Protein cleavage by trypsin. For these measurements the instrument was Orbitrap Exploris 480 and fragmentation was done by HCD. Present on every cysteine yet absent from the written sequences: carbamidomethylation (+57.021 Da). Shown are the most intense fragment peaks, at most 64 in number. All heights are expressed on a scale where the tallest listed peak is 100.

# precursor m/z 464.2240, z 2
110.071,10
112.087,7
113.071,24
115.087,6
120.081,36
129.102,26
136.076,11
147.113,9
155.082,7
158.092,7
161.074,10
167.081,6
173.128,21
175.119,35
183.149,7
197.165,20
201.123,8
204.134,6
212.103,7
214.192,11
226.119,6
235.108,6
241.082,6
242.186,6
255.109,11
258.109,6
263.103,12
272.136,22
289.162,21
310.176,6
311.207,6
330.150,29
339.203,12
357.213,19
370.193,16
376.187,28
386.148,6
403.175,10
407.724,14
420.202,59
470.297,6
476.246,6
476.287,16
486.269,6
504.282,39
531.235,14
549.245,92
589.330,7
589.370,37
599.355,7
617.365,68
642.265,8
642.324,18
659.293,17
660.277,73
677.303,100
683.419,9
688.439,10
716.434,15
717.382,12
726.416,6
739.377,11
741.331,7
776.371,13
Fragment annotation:
ion	m/z
y1 +K	147.113
y2 +G	204.134
y6	642.324
y7 +P	739.377
y7²⁺	370.193
y1-H2O	129.102
a2	161.074
Imm-F	120.081
Rank 1: GMPGFSFGK [probable, 90%]
Theoretical neutral mass: 926.4320 Da | Precursor mass error: +1.5 ppm | Bond coverage: 4 of 8 | Precursor neutral mass: 926.433 Da | Order not shown by the fragments: G1-M2, G4-F7
Likely co-fragmented peptide: KLDFLVQEMNR, 3+, precursor 464.92. Ions: y1 175.119, b2 242.186, y2 289.162, b3 357.213, y3 420.202, b4 504.282, y4 549.245, b5 617.365, y5 677.303, b6 716.434, y6 776.371